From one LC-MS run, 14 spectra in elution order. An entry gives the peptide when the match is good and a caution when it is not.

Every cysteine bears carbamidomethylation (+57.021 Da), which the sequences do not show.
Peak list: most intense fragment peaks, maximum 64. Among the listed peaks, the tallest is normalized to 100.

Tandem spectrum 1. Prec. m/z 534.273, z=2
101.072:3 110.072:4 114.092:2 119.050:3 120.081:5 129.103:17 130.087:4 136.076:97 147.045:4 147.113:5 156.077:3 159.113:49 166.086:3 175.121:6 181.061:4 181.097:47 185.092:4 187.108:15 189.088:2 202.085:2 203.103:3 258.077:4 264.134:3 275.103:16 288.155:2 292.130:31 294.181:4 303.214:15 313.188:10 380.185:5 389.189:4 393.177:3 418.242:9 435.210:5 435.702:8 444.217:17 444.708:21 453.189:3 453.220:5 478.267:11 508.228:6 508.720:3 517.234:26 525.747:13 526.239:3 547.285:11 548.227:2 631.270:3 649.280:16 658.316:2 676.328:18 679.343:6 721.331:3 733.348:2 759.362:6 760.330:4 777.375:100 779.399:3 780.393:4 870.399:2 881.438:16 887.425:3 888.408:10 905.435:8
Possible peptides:
1. SVTTSNPSKF: moderate
Annotated peaks:
m/z 159.113: a(2)
m/z 881.438: y(8)
m/z 187.108: b(2)
m/z 478.267: y(4)
m/z 679.343: y(6)
m/z 120.081: imm. F
m/z 780.393: y(7)
m/z 294.181: y(2)
m/z 166.086: y(1)
m/z 288.155: b(3)

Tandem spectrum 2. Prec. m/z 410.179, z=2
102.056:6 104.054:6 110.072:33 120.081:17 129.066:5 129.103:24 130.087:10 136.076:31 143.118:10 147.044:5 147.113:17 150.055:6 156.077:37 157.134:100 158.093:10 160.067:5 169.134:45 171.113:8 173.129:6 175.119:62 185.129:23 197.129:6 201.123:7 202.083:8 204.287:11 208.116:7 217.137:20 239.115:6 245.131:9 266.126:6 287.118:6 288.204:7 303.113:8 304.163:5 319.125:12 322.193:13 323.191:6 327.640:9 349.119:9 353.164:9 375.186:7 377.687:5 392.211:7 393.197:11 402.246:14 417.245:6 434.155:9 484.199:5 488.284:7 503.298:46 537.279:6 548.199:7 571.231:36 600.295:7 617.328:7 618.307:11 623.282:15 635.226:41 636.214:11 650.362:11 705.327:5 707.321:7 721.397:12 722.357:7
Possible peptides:
1. ALSNM[Oxidation]MH: low
2. ALSNMM[Oxidation]H: low
Localization is not certain.
Annotated peaks (top candidate):
m/z 157.134: a(2)
m/z 635.226: y(5)
m/z 156.077: y(1)
m/z 571.231: y(5)-CH4SO
m/z 110.072: imm. H
m/z 185.129: b(2)
m/z 349.119: int SNM[Oxidation]
m/z 434.155: y(3)
m/z 548.199: y(4)
m/z 104.054: imm. M
m/z 287.118: y(2)
m/z 484.199: y(4)-CH4SO

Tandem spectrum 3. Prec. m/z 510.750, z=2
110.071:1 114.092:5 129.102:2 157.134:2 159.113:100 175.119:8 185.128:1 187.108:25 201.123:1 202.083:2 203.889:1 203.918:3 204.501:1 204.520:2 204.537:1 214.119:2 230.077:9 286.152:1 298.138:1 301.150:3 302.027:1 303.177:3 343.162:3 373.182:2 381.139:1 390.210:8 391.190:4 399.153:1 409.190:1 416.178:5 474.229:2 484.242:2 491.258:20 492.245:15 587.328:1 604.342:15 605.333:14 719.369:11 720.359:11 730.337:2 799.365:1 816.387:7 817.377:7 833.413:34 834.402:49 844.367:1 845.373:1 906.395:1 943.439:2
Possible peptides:
1. SVN[Deamidated]DLTSQR: low
2. SVNDLTSQR with an M+1 precursor: very low
Annotated peaks (top candidate):
m/z 159.113: a(2)
m/z 834.402: y(7)
m/z 187.108: b(2)
m/z 491.258: y(4)
m/z 604.342: y(5)
m/z 719.369: y(6)
m/z 175.119: y(1)
m/z 390.210: y(3)
m/z 816.387: y(7)-H2O
m/z 817.377: y(7)-NH3
m/z 303.177: y(2)
m/z 373.182: y(3)-NH3
m/z 474.229: y(4)-NH3
m/z 286.152: y(2)-NH3
m/z 399.153: b(4)-H2O
m/z 409.190: y(7)-NH3 2+

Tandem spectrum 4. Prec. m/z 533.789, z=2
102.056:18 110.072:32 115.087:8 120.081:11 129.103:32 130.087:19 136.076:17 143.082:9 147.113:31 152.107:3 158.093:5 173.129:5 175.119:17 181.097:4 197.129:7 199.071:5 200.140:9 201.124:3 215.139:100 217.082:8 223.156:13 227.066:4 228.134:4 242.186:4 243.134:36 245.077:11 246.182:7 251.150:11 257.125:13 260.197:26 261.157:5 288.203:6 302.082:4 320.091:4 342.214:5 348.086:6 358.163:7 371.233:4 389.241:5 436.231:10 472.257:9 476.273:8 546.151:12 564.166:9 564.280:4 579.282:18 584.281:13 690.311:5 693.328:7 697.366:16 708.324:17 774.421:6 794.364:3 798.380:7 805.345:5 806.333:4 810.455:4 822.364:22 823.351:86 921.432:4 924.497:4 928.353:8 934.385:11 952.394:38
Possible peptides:
1. AANILGHENK: very high
Monoisotopic mass: 1065.5567 Da | Bonds covered: 6 of 9
Annotated peaks:
m/z 110.072: imm. H
m/z 129.103: y(1)-H2O
m/z 147.113: y(1)
m/z 130.087: y(1)-NH3
m/z 102.056: imm. E
m/z 697.366: y(6)
m/z 257.125: b(3)
m/z 584.281: y(5)
m/z 143.082: b(2)
m/z 115.087: a(2)
m/z 261.157: y(2)
m/z 810.455: y(7)
m/z 924.497: y(8)

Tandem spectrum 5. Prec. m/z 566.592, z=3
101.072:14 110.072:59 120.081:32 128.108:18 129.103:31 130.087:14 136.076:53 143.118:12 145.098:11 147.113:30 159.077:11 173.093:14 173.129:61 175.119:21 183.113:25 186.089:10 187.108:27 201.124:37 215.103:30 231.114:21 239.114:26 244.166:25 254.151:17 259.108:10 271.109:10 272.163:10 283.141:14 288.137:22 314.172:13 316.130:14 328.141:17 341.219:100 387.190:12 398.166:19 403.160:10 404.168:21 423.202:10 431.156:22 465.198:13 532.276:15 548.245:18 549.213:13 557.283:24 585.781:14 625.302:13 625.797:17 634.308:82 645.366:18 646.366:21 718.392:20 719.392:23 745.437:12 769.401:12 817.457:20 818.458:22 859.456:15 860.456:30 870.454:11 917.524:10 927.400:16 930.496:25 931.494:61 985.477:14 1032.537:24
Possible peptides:
1. GE[Dehydrated]FDPGQDTYQHPPK: low
2. GEFD[Dehydrated]PGQDTYQHPPK: very low
Localization is not certain.
Annotated peaks (top candidate):
m/z 341.219: y(3)
m/z 634.308: y(11) 2+
m/z 110.072: imm. H
m/z 136.076: imm. Y
m/z 120.081: imm. F
m/z 129.103: y(1)-H2O
m/z 147.113: y(1)
m/z 244.166: y(2)
m/z 288.137: a(3)
m/z 431.156: b(4)
m/z 398.166: int DPGQ
m/z 625.797: y(11)-NH3 2+
m/z 130.087: y(1)-NH3
m/z 585.781: y(10) 2+
m/z 101.072: imm. Q
m/z 283.141: int PGQ
m/z 316.130: b(3)
m/z 985.477: y(8)
m/z 625.302: y(11)-H2O 2+
m/z 769.401: y(6)
m/z 870.454: y(7)
m/z 403.160: a(4)

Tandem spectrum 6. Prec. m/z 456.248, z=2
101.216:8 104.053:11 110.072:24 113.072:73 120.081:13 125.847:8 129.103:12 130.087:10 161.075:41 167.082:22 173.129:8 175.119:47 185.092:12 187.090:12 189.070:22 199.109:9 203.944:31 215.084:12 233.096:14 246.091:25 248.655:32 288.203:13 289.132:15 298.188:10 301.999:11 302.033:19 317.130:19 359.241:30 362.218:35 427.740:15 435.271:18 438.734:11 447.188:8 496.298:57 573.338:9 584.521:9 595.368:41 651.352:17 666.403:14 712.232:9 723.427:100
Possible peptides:
1. GMGAVHALR: very high
Monoisotopic mass: 910.4807 Da | Bonds covered: 8 of 8
Annotated peaks:
m/z 723.427: y(7)
m/z 496.298: y(4)
m/z 175.119: y(1)
m/z 161.075: a(2)
m/z 595.368: y(5)
m/z 362.218: y(7) 2+
m/z 248.655: y(4) 2+
m/z 359.241: y(3)
m/z 246.091: b(3)
m/z 110.072: imm. H
m/z 189.070: b(2)
m/z 317.130: b(4)
m/z 289.132: a(4)
m/z 427.740: y(8) 2+
m/z 666.403: y(6)
m/z 288.203: y(2)
m/z 104.053: imm. M
m/z 298.188: y(5) 2+

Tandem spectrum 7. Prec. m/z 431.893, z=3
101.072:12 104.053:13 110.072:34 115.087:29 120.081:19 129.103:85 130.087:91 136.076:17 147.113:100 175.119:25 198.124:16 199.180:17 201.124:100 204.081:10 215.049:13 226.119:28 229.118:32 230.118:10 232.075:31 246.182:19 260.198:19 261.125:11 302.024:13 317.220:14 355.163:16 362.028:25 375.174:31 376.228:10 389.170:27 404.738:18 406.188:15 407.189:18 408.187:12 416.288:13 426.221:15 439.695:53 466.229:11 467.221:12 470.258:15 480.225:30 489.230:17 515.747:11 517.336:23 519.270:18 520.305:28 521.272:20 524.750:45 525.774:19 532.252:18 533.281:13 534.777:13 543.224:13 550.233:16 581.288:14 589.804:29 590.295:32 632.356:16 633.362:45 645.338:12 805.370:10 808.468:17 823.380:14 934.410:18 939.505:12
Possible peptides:
1. PQEMGPHTVAVK: very high
Monoisotopic mass: 1292.6547 Da | Bonds covered: 9 of 11
Annotated peaks:
m/z 147.113: y(1)
m/z 201.124: int TV
m/z 130.087: y(1)-NH3
m/z 129.103: y(1)-H2O
m/z 439.695: b(8) 2+
m/z 524.750: b(10) 2+
m/z 110.072: imm. H
m/z 590.295: y(11)-NH3 2+
m/z 480.225: b(9)-H2O 2+
m/z 589.804: y(11)-H2O 2+
m/z 226.119: b(2)
m/z 389.170: b(7) 2+
m/z 517.336: y(5)
m/z 525.774: y(10)-H2O 2+
m/z 246.182: y(2)
m/z 404.738: y(8) 2+
m/z 808.468: y(8)
m/z 489.230: b(9) 2+
m/z 355.163: b(3)
m/z 198.124: a(2)
m/z 426.221: prec-NH3 3+
m/z 470.258: y(9) 2+
m/z 317.220: y(3)
m/z 416.288: y(4)
m/z 534.777: y(10) 2+
m/z 104.053: imm. M
m/z 543.224: b(5)
m/z 939.505: y(9)
m/z 101.072: imm. Q
m/z 515.747: b(10)-H2O 2+
m/z 376.228: y(7) 2+

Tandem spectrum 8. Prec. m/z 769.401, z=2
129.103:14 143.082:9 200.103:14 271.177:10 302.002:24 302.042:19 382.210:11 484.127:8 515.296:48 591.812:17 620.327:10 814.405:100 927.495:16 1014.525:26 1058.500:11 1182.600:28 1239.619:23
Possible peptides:
1. AAGVGPASLPSDPATAR: very high
Monoisotopic mass: 1536.7896 Da | Bonds covered: 8 of 16
Annotated peaks:
m/z 814.405: y(8)
m/z 515.296: y(5)
m/z 1182.600: y(12)
m/z 1014.525: y(10)
m/z 1239.619: y(13)
m/z 591.812: y(12) 2+
m/z 927.495: y(9)
m/z 200.103: b(3)
m/z 620.327: y(13) 2+
m/z 143.082: b(2)

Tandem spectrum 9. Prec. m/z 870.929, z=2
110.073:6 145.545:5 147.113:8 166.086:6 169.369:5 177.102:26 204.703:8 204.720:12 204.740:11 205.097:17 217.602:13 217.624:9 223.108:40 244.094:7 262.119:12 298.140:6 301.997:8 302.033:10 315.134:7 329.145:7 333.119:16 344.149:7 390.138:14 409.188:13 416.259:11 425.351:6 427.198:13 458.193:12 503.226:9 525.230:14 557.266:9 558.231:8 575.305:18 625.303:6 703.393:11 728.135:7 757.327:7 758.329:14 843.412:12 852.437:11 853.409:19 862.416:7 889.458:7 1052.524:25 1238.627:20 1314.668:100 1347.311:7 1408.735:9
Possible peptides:
1. NW[Dioxidation]GLSVYADKPETTK: high
Monoisotopic mass: 1739.8366 Da | Bonds covered: 8 of 14
Annotated peaks:
m/z 1052.524: y(9)
m/z 1238.627: y(11)
m/z 575.305: y(5)
m/z 333.119: b(2)
m/z 390.138: b(3)
m/z 703.393: y(6)
m/z 503.226: b(4)
m/z 1408.735: y(13)
m/z 147.113: y(1)
m/z 889.458: y(8)
m/z 862.416: prec-NH3 2+

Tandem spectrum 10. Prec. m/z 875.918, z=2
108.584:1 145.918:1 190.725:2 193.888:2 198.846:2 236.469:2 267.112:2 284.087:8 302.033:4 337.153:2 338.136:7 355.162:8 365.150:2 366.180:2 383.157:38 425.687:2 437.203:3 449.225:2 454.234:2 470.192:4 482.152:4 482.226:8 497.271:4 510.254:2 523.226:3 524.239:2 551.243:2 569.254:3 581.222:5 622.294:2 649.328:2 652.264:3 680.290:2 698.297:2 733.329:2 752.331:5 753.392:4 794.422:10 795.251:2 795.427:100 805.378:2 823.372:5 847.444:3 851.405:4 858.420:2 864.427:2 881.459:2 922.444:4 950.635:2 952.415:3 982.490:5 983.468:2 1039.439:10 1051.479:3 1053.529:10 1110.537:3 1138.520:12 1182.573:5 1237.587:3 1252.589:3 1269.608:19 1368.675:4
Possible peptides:
1. D[Dehydrated]GEVVSEATQQQHEVL: low
2. DGE[Dehydrated]VVSEATQQQHEVL: very low
Localization is not certain.
Annotated peaks (top candidate):
m/z 383.157: b(4)
m/z 1269.608: y(11)
m/z 1053.529: y(9)
m/z 355.162: a(4)
m/z 482.226: b(5)
m/z 284.087: b(3)
m/z 982.490: y(8)
m/z 1182.573: y(10)
m/z 752.331: b(14)-NH3 2+
m/z 497.271: y(4)
m/z 1368.675: y(12)
m/z 753.392: y(6)
m/z 569.254: b(6)
m/z 523.226: int QQHE
m/z 1252.589: y(11)-NH3
m/z 881.459: y(7)
m/z 680.290: b(7)-H2O
m/z 698.297: b(7)
m/z 366.180: int HEV
m/z 365.150: b(4)-H2O
m/z 551.243: b(6)-H2O
m/z 864.427: y(7)-NH3

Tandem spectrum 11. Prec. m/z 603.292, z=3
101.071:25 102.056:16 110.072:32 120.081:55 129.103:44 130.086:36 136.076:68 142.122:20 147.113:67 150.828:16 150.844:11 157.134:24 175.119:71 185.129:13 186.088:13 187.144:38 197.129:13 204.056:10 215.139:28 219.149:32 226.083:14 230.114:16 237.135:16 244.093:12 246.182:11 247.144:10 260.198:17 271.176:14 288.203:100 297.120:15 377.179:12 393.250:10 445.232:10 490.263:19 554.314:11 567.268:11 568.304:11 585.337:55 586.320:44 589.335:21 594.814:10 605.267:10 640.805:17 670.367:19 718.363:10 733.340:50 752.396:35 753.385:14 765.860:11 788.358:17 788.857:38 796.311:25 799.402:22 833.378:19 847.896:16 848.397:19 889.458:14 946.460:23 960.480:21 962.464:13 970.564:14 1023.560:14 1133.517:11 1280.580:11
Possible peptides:
1. ITQGQFDEHYVLS[Formyl]SR: low
2. ITQGQFDEHYVLSS[Formyl]R: low
Localization is not certain.
Annotated peaks (top candidate):
m/z 175.119: y(1)
m/z 136.076: imm. Y
m/z 120.081: imm. F
m/z 733.340: y(12) 2+
m/z 788.857: y(13)-NH3 2+
m/z 187.144: a(2)
m/z 752.396: y(6)
m/z 110.072: imm. H
m/z 215.139: b(2)
m/z 101.071: imm. Q
m/z 589.335: y(5)
m/z 848.397: y(14) 2+ isotope
m/z 490.263: y(4)
m/z 788.358: y(13)-H2O 2+
m/z 640.805: y(10) 2+
m/z 847.896: y(14) 2+
m/z 102.056: imm. E
m/z 889.458: y(7)
m/z 197.129: b(2)-H2O
m/z 377.179: y(3)
m/z 567.268: y(9) 2+
m/z 1133.517: y(9)
m/z 1280.580: y(10)
m/z 445.232: y(7) 2+

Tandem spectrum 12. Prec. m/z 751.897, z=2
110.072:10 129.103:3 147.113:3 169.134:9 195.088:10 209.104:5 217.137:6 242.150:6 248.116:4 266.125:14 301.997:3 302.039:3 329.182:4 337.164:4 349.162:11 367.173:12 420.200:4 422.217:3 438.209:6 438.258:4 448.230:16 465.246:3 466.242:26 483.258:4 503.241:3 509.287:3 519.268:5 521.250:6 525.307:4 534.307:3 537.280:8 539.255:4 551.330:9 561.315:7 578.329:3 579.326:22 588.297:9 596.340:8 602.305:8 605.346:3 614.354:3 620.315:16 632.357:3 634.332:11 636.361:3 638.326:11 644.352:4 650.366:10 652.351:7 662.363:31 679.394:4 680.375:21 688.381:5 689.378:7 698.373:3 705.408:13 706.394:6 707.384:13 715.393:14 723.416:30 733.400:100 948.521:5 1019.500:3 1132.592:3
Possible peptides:
1. LQQLEVVEGDLMK with an M+1 precursor: very low
2. LQQ[Deamidated]LEVVEGDLMK: very low
A deamidated peptide is hard to tell from a heavier isotope of the unmodified one.
Annotated peaks (top candidate):
m/z 242.150: b(2)
m/z 147.113: y(1)
m/z 1019.500: y(9)
m/z 1132.592: y(10)
m/z 129.103: y(1)-H2O

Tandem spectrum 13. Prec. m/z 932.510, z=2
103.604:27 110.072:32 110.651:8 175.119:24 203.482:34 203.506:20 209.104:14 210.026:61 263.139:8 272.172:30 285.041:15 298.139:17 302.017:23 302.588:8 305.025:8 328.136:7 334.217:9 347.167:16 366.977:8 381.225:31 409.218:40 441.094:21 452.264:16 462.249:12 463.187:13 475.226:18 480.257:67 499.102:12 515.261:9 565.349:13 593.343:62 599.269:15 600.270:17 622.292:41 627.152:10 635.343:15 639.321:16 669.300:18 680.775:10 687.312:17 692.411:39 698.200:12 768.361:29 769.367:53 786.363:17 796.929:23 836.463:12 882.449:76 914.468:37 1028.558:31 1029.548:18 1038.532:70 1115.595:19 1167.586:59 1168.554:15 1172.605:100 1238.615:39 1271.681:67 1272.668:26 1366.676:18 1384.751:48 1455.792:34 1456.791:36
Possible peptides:
1. ASLHALVGSPIIW[Trp->Kynurenin]GGEPR: high
Monoisotopic mass: 1863.0003 Da | Bonds covered: 9 of 17
Annotated peaks:
m/z 1172.605: y(11)
m/z 1271.681: y(12)
m/z 480.257: b(5)
m/z 593.343: b(6)
m/z 1384.751: y(13)
m/z 409.218: b(4)
m/z 692.411: b(7)
m/z 914.468: y(8)-NH3
m/z 1456.791: y(14) isotope
m/z 1455.792: y(14)
m/z 110.072: imm. H
m/z 1028.558: y(9)
m/z 381.225: a(4)
m/z 272.172: y(2)
m/z 175.119: y(1)
m/z 796.929: b(16) 2+
m/z 1115.595: y(10)
m/z 687.312: y(6)-H2O
m/z 452.264: a(5)
m/z 209.104: int HA
m/z 565.349: a(6)
m/z 836.463: b(9)
m/z 462.249: b(5)-H2O
m/z 515.261: y(5)

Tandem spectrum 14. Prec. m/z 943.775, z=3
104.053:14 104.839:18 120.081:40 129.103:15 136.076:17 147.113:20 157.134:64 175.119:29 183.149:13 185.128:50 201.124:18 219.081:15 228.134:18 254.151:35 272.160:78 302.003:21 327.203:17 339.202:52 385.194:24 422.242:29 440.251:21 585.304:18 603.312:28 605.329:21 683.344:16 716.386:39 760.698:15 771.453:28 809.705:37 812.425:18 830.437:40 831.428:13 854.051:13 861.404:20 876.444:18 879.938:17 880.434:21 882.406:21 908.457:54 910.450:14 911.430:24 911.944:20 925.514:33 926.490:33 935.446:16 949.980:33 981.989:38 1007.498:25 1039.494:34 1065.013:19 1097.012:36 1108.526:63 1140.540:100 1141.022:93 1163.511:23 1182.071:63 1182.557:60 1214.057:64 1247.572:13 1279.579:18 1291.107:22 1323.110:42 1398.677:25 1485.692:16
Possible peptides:
1. ALSMFSDDFGSFM[Oxidation]RPHSEPLAFPAR: moderate
2. ALSMFSDDFGSFMRP[Oxidation]HSEPLAFPAR: very low
Localization is not certain.
Annotated peaks (top candidate):
m/z 1140.540: y(20) 2+
m/z 272.160: b(3)
m/z 157.134: a(2)
m/z 1214.057: y(21) 2+
m/z 1108.526: y(20)-CH4SO 2+
m/z 908.457: y(16) 2+
m/z 185.128: b(2)
m/z 1323.110: y(23) 2+
m/z 120.081: imm. F
m/z 981.989: y(17) 2+
m/z 1097.012: y(19) 2+
m/z 254.151: b(3)-H2O
m/z 1039.494: y(18) 2+
m/z 949.980: y(17)-CH4SO 2+
m/z 175.119: y(1)
m/z 771.453: y(7)
m/z 1007.498: y(18)-CH4SO 2+
m/z 385.194: b(4)-H2O
m/z 1291.107: y(23)-CH4SO 2+
m/z 880.434: y(15) 2+ isotope
m/z 882.406: y(23) 3+
m/z 1065.013: y(19)-CH4SO 2+
m/z 1279.579: y(22) 2+
m/z 879.938: y(15) 2+
m/z 104.053: imm. M

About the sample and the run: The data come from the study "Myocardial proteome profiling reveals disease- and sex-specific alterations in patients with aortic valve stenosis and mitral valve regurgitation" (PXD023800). The material is from Homo sapiens. Left ventricular myocardial biopsies from patients with aortic valve stenosis, mitral valve regurgitation and healthy donor hearts were profiled by label-free proteomics to find disease- and sex-specific protein changes. Individual samples were measured on an Orbitrap Fusion, and a pooled reference peptide mix from all groups was measured on a Q Exactive HF-X. Sample conditions: run type: pooled QC; method: Q Exactive HF-X, label-free data-dependent acquisition, unfractionated. Proteins were subjected to digestion with trypsin. Fragmentation: HCD.